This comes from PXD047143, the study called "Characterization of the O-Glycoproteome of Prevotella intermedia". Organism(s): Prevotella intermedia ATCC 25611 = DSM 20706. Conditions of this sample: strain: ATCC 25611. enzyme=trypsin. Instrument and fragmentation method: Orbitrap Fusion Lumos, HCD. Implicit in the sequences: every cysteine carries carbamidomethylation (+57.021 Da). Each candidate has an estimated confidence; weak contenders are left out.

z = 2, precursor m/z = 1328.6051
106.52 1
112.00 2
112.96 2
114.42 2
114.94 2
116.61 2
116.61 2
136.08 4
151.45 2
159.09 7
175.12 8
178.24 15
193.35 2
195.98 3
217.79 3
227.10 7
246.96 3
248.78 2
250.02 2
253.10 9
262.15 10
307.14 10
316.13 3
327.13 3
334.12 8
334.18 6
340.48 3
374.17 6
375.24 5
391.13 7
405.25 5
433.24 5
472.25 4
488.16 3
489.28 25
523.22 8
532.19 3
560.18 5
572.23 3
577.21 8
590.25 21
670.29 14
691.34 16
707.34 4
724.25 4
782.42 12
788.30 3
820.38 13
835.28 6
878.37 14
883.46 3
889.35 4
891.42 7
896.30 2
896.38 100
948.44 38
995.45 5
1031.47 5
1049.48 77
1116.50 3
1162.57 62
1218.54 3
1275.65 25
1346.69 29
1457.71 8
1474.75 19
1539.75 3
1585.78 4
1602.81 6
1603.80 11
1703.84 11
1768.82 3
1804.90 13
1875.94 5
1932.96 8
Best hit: WM(ox)NEM(ox)GATTQQAIITGAESDNISR [0.50] / WM(ox)NEM(ox)GATTQQAIITGAESDNLSR [0.50]
These differ only by I and L, which have the same mass.
Neutral mass: 2655.196 Da
Fragment assignments (best match):
- y1, 175.12
- y2, 262.15
- y3, 375.24
- y4, 489.28
- y6, 691.34
- y7, 820.38
- y8, 891.42
- y9, 948.44
- y10, 1049.48
- y11, 1162.57
- y12, 1275.65
- y13, 1346.69
- y14, 1474.75
- y15, 1602.81
- y16, 1703.84
- y17, 1804.90
- y18, 1875.94
- y19, 1932.96
- b2, 334.12
- b4, 577.21
- b5, 724.25
- y4-NH3, 472.25
- y10-H2O, 1031.47
- y14-NH3, 1457.71
- y15-NH3, 1585.78
- b4-NH3, 560.18
- b7-CH4SO, 788.30
- b7-NH3, 835.28
- b8-CH4SO, 889.35
- internal-M(ox)NE, 391.13
- immonium W, 159.09
- y15 iso1, 1603.80